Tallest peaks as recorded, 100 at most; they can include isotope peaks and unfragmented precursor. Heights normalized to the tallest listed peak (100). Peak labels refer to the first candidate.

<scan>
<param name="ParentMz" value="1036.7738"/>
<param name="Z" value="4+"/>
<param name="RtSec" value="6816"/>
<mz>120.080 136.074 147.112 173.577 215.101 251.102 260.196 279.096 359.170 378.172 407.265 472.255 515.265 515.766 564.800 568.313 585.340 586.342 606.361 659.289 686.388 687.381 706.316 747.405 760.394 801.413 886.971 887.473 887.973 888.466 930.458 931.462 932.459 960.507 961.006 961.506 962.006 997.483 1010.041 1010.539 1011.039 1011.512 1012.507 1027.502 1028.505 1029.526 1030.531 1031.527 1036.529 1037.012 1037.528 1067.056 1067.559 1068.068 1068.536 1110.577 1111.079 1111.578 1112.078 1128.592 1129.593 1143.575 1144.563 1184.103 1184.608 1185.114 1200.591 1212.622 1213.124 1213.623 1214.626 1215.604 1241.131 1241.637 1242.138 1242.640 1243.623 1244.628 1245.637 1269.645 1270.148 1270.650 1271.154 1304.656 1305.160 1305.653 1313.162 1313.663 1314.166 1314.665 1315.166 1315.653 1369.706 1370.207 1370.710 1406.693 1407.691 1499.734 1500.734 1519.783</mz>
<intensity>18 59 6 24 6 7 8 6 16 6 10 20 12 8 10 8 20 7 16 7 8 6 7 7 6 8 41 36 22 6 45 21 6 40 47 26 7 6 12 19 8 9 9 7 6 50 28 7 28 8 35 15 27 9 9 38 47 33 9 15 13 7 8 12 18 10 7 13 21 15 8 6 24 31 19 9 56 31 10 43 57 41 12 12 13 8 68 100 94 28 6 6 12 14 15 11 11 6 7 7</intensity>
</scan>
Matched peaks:
147.112  y1
260.196  y2
407.265  y3
606.361  y5
760.394  y13++
886.971  y15++
960.507  y16++
1010.041  y17++
1067.056  y18++
1110.577  y19++
1184.103  y20++
1212.622  y21++
1241.131  y22++
1269.645  y23++
1369.706  y25++
359.170  b3
472.255  b4
585.340  b5
686.388  b6
801.413  b7
930.458  b8
1029.526  b9
1128.592  b10
1243.623  b11
1406.693  b12
1519.783  b13
1313.162  b24++
1499.734  y27-H2O++
568.313  b5-NH3
1011.512  b9-H2O
1304.656  b24-NH3++
215.101  int(VD)
251.102  int(DY-CO)
279.096  int(DY)
120.080  imm(F)
136.074  imm(Y)
586.342  b5 isotope
887.473  y15++ isotope
887.973  y15++ 2nd isotope
931.462  b8 isotope
932.459  b8 2nd isotope
961.006  y16++ isotope
961.506  y16++ 2nd isotope
962.006  y16++ 3rd isotope
1010.539  y17++ isotope
1011.039  y17++ 2nd isotope
1012.507  b9-H2O isotope
1030.531  b9 isotope
1031.527  b9 2nd isotope
1067.559  y18++ isotope
1068.068  y18++ 2nd isotope
1111.079  y19++ isotope
1111.578  y19++ 2nd isotope
1112.078  y19++ 3rd isotope
1129.593  b10 isotope
1184.608  y20++ isotope
1185.114  y20++ 2nd isotope
1213.124  y21++ isotope
1213.623  y21++ 2nd isotope
1241.637  y22++ isotope
1242.138  y22++ 2nd isotope
1242.640  y22++ 3rd isotope
1244.628  b11 isotope
1245.637  b11 2nd isotope
1270.148  y23++ isotope
1270.650  y23++ 2nd isotope
1271.154  y23++ 3rd isotope
1305.160  b24-NH3++ isotope
1305.653  b24-NH3++ 2nd isotope
1313.663  b24++ isotope
1314.166  b24++ 2nd isotope
1314.665  b24++ 3rd isotope
1370.207  y25++ isotope
1370.710  y25++ 2nd isotope
1407.691  b12 isotope
Assignment: NPFLITDEVVDYISGGGFSNVFPRPPYQEEAVAQFLK
Est. probability: 98%
PTMs: none
Chemical formula: C193H283N45O57
Precursor error: +0.8 ppm
Bond coverage: 25 of 36
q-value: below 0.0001
Order not shown by the fragments: N1-F3, P23-R24, P25-V32, A33-Q34

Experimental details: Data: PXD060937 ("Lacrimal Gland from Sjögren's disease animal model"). Derived from Mus musculus. Sample details: material: lacrimal gland; strain: BALB/c; health: healthy control; time: 38 weeks of age; extract: urea lysate, S-Trap tryptic digest. Protease used: trypsin. Measured on Orbitrap Fusion ETD (HCD).